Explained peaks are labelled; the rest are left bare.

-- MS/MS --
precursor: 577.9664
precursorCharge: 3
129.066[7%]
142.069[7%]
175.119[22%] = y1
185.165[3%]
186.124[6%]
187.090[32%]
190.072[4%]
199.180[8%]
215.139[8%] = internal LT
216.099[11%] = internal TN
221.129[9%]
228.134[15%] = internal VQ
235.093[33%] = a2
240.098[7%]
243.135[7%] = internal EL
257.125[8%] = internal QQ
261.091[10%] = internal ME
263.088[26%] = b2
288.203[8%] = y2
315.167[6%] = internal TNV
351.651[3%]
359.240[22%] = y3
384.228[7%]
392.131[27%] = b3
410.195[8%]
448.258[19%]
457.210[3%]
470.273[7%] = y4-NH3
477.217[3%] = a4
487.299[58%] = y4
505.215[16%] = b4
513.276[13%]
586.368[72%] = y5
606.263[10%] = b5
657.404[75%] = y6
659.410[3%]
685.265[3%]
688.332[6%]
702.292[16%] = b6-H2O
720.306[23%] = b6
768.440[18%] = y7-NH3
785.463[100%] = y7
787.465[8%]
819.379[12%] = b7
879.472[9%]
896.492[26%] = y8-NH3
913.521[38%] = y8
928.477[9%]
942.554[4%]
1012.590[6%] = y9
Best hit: MMELTNVQQAVQALR
Probability: 0.99
Calculated mass: 1730.8808 Da; Error: -2.0 ppm; Intensity explained: 79%; Backbone bonds with an ion: 13 of 14; Protein match: Voltage-gated potassium channel regulatory subunit KCNF1 (Kcnf1, Q7TSH7); Protein positions: 279-293; Precursor neutral mass: 1730.877 Da; Order not shown by the fragments: none

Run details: Source organism: Mus musculus. Sample conditions: material: brain. Protease: trypsin. Data were collected on Q Exactive.